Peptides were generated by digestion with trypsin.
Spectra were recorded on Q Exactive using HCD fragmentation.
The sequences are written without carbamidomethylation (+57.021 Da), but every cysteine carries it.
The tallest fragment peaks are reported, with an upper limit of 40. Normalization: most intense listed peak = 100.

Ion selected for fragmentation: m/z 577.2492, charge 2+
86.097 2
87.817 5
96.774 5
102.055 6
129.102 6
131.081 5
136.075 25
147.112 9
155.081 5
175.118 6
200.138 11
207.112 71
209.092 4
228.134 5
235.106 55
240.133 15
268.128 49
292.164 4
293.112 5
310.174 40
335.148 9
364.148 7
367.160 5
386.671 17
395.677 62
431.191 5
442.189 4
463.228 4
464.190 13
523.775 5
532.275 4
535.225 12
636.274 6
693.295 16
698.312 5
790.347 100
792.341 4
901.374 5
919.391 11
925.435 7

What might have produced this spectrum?
1) AYEPGTAECR: very strong

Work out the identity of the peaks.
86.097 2 n/a
87.817 5 n/a
96.774 5 n/a
102.055 6 imm. E
129.102 6 n/a
131.081 5 n/a
136.075 25 imm. Y
147.112 9 n/a
155.081 5 internal PG
175.118 6 y1
200.138 11 n/a
207.112 71 a2
209.092 4 n/a
228.134 5 n/a
235.106 55 b2
240.133 15 n/a
268.128 49 n/a
292.164 4 n/a
293.112 5 internal YE
310.174 40 n/a
335.148 9 y2
364.148 7 b3
367.160 5 n/a
386.671 17 y7-H2O++
395.677 62 y7++
431.191 5 n/a
442.189 4 n/a
463.228 4 n/a
464.190 13 y3
523.775 5 n/a
532.275 4 n/a
535.225 12 y4
636.274 6 y5
693.295 16 y6
698.312 5 n/a
790.347 100 y7
792.341 4 n/a
901.374 5 y8-H2O
919.391 11 y8
925.435 7 n/a

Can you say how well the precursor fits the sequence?
Using the theoretical m/z of 577.2508, one obtains an error of -2.7 ppm.

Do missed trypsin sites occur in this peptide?
Missed sites: 0.